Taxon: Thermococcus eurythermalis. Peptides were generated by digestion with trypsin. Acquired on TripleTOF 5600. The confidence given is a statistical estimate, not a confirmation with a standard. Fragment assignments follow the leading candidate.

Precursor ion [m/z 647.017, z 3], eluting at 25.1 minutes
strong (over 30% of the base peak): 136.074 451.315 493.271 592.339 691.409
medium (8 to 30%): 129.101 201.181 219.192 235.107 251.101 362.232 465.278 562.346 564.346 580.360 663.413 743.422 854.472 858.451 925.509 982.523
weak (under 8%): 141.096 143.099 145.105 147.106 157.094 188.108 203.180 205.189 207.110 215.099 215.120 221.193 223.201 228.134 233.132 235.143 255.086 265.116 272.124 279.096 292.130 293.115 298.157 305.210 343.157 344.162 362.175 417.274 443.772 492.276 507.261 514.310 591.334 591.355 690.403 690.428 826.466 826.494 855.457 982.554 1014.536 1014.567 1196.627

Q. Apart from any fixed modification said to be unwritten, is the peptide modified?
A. Yes, as follows: an iTRAQ 8-plex tag on the N-terminus and an iTRAQ 8-plex tag on K12.

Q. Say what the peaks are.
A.
592.339  b3
691.409  b4
136.074  Imm-Y
493.271  b2
451.315  y1
854.472  b5
580.360  y2
362.232  b1
564.346  a3
982.523  b7
858.451  y4
465.278  a2
743.422  y3
251.101  int DY-CO
925.509  b6
663.413  a4
235.107  int YA
562.346  y2-H2O
305.210  cleaved tag
292.130  int YAG
1014.536  y6
207.110  int YA-CO
272.124  int GVD
343.157  int AGVD
1196.627  b9
279.096  int DY
228.134  int AGV

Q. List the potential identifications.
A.
1. (itraq8)-GMVVYAGVDYEK(itraq8) - 0.99

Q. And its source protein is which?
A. GTPase (TEU_01165, A0A097QRG4), residues 201 to 212.

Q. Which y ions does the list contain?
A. y1, y2, y3, y4 and y6.

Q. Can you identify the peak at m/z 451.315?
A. m/z 451.315, ion y1, the last residue (K), charge 1+.